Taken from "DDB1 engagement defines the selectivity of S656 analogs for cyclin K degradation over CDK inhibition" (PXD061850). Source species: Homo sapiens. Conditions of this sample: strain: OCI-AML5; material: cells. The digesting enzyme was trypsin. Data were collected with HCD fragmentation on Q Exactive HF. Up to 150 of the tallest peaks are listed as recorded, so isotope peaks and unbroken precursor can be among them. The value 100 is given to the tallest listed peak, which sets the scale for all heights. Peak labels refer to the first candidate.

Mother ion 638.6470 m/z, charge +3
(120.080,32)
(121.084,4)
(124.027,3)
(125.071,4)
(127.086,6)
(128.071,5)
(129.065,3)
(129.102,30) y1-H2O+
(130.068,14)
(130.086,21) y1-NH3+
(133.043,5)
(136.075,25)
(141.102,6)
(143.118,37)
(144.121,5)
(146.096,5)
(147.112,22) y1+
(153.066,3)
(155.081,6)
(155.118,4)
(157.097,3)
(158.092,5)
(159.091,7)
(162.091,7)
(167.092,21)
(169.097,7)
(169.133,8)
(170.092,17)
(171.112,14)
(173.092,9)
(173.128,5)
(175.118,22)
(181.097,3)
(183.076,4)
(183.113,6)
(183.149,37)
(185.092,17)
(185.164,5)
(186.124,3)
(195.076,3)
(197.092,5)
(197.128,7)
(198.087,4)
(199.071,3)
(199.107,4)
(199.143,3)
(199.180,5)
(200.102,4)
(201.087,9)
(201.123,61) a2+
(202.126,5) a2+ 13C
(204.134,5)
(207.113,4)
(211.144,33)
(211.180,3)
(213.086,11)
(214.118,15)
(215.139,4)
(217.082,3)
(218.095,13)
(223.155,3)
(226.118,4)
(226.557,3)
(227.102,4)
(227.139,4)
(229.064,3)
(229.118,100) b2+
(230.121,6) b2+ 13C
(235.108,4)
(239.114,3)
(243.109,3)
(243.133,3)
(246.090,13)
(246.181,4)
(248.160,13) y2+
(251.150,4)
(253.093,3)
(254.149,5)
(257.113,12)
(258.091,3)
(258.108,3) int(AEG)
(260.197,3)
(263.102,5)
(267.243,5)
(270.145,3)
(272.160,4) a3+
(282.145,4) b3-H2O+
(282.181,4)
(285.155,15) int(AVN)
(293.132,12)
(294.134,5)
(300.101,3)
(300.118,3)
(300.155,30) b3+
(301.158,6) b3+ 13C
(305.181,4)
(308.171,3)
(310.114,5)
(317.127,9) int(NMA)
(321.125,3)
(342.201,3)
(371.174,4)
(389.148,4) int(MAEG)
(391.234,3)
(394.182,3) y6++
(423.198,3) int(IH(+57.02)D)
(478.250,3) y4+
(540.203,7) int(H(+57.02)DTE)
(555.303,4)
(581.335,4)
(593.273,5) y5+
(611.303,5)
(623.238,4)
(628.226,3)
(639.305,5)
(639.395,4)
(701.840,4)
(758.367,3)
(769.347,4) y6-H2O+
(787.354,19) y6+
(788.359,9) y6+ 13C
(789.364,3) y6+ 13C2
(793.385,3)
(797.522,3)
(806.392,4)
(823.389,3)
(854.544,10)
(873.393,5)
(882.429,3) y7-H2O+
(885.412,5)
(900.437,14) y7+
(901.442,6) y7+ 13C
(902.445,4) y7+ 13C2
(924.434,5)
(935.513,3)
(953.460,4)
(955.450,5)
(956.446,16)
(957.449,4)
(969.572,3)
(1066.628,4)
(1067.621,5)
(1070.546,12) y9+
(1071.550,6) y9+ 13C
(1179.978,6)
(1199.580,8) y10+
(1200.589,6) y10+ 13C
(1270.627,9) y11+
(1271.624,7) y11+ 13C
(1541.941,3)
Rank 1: VEAVNMAEGIIH(+57.02)DTETK
Estimated confidence: 90%
Chemical formula: C80H132N22O30S | Monoisotopic mass: 1912.9200 Da | Error: -0.5 ppm | Matched intensity: 37% | Protein match: Stress-70 protein, mitochondrial (HSPA9, P38646) | Location: 579-595 | Measured neutral mass: 1912.919 Da | Stretches of unproven order: V1-E2, V4-M6, G9-I10, T14-E15